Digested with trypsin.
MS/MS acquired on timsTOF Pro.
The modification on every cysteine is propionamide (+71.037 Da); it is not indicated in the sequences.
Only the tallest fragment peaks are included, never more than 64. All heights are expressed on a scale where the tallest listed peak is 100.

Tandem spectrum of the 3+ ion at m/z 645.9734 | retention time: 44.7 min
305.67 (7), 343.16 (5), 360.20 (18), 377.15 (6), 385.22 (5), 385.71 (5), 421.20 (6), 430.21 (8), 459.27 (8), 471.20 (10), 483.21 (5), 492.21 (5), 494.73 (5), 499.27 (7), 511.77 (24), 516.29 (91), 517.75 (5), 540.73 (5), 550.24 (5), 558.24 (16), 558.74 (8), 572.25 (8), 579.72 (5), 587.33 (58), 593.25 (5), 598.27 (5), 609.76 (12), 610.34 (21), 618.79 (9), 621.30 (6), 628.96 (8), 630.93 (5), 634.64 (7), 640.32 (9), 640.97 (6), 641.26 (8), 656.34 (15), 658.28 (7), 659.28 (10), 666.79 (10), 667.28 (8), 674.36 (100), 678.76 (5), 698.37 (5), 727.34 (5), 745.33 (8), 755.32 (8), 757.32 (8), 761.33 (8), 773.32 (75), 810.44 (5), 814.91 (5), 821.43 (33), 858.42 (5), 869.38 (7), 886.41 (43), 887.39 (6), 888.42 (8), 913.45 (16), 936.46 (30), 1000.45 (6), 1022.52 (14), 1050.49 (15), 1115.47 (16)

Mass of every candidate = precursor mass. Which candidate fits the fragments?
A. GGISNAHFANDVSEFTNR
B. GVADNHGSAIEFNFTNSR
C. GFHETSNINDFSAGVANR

The answer is C. Matches among the b and y ions: 0 for A, 1 for B and 16 for C.

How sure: 99%
Fragment ions:
mz,ion
343.16,int. IND
360.20,y3
459.27,y4
471.20,b4
492.21,b9-NH3++
499.27,y5-NH3
516.29,y5
558.24,b10++
572.25,b5
587.33,y6
641.26,b6-H2O
656.34,y7-H2O
659.28,b6
674.36,y7
745.33,a7
755.32,b7-H2O
773.32,b7
821.43,y8
858.42,a8
869.38,b8-NH3
886.41,b8
936.46,y9
1000.45,b9
1050.49,y10
1115.47,b10